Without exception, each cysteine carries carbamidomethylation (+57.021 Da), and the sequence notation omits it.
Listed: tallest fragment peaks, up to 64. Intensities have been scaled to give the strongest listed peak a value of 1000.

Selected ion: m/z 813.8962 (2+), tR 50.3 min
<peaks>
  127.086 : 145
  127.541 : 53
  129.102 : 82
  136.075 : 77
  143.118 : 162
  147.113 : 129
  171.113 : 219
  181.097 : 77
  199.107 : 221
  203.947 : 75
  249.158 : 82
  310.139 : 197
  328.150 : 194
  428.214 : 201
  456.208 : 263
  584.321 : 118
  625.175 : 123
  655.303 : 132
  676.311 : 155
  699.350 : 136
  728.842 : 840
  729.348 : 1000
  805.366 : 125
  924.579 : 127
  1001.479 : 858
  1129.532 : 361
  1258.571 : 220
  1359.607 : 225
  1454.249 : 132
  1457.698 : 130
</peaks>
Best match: AVPTEGAPVEEAEAEK
Estimated confidence: very high, 99%
Molecular formula: C69H111N17O28 | Precursor error: -0.4 ppm | Share of listed intensity explained: 78% | Bonds covered: 8 of 15 | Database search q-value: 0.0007 | Cleavage: one end was not made by the enzyme
Assigned peaks:
<peaks>
  127.086 : 145 unassigned
  127.541 : 53 unassigned
  129.102 : 82 y1-H2O
  136.075 : 77 unassigned
  143.118 : 162 a2
  147.113 : 129 y1
  171.113 : 219 b2
  181.097 : 77 int(PT-H2O)
  199.107 : 221 int(PT)
  203.947 : 75 unassigned
  249.158 : 82 unassigned
  310.139 : 197 int(PTE-H2O)
  328.150 : 194 int(PTE)
  428.214 : 201 unassigned
  456.208 : 263 int(PTEGA)
  584.321 : 118 unassigned
  625.175 : 123 unassigned
  655.303 : 132 unassigned
  676.311 : 155 y6
  699.350 : 136 unassigned
  728.842 : 840 y14^2+
  729.348 : 1000 y14^2+ isotope
  805.366 : 125 y7
  924.579 : 127 unassigned
  1001.479 : 858 y9
  1129.532 : 361 y11
  1258.571 : 220 y12
  1359.607 : 225 y13
  1454.249 : 132 unassigned
  1457.698 : 130 unassigned
</peaks>

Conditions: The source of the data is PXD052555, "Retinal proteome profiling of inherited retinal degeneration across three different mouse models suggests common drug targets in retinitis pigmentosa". Species sampled: Mus musculus. Conditions of this sample: material: retina; genotype: Pde6b rd10 homozygous; health: retinitis pigmentosa model; time: postnatal day 38; setting: dark rearing to postnatal day 28, then cyclic light rearing for 9 days; sex: male. Proteolytic enzyme: trypsin. MS instrument: Q Exactive | fragmentation: HCD.